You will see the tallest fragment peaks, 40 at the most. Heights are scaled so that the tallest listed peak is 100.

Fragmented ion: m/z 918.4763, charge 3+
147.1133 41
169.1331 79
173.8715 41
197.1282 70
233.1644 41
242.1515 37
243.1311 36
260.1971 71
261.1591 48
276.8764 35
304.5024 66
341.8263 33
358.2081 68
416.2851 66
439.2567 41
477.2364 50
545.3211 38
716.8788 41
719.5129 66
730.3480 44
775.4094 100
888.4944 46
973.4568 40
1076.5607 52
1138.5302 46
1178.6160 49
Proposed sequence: IFTDLQSEGFPVIETSTLTEEGVIK
How sure: 0.90
Calculated mass: 2752.4059 Da
Precursor error: +0.4 ppm
Intensity explained: 60%
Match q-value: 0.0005
Residues the ladder does not order: I1-F2, T3-D4, L5-F10, P11-T17, T19-E20, G22-V23
Peak identities:
775.41  y7
169.13  int(PV-CO)
260.20  y2
197.13  int(PV)
416.29  y4
477.24  b4
261.16  b2
888.49  y8
1138.53  b10
439.26  int(PVIE)
147.11  y1
233.16  a2
973.46  b9-H2O
545.32  y5
243.13  int(IE)

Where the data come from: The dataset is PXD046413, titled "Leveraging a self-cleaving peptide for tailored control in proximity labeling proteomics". The analysed material came from Homo sapiens. The study tests a T2A self-cleaving peptide (Split) and a non-cleaving mutant (Link) so that the protein of interest serves in both the experimental and control TurboID proximity labeling setups with matched expression. It applies this design to identify interactors of the glucocorticoid receptor and the SARS-CoV-2 nucleocapsid and NSP7 proteins in doxycycline-inducible human cells. Digest: trypsin. Instrument of acquisition: Q Exactive HF. Note that fragments of known charge are reported as if singly charged.